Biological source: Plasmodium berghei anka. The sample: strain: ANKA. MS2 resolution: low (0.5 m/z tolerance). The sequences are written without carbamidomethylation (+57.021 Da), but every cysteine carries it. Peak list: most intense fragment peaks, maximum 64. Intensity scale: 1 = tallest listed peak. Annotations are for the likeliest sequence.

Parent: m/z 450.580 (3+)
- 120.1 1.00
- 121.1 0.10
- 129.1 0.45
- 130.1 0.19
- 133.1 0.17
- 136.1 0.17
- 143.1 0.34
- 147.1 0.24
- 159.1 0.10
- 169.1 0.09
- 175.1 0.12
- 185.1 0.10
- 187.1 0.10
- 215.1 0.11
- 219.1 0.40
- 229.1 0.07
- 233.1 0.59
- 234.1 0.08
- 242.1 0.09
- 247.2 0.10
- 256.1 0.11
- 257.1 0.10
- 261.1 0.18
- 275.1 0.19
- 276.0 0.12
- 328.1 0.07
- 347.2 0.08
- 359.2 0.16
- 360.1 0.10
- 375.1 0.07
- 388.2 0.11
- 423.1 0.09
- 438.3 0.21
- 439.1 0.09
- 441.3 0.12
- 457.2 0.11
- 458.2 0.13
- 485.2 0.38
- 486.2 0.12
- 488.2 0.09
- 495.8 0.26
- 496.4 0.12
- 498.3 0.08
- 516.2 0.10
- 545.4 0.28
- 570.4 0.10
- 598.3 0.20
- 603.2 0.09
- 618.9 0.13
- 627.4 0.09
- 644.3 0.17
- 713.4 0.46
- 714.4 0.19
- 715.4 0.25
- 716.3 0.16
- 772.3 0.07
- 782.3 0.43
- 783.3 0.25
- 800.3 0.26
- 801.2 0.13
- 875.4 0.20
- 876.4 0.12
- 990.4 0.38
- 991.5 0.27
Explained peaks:
147.1: y1
275.1: y2
388.2: y3
516.2: y4
644.3: y5
715.4: y6
875.4: y7
438.3: y7++
990.4: y8
495.8: y8++
545.4: y9++
618.9: y10++
261.1: b2
129.1: y1-H2O
498.3: y4-H2O
627.4: y5-NH3
457.2: b4-H2O
233.1: a2
120.1: imm F
876.4: y7 isotope
991.5: y8 isotope
Call: LFVDCAQQIKK
Assignment confidence: 0.99
Mods: only the fixed ones; Theoretical neutral mass: 1348.7173 Da; Matched intensity: 45%; Observed mass: 1348.718 Da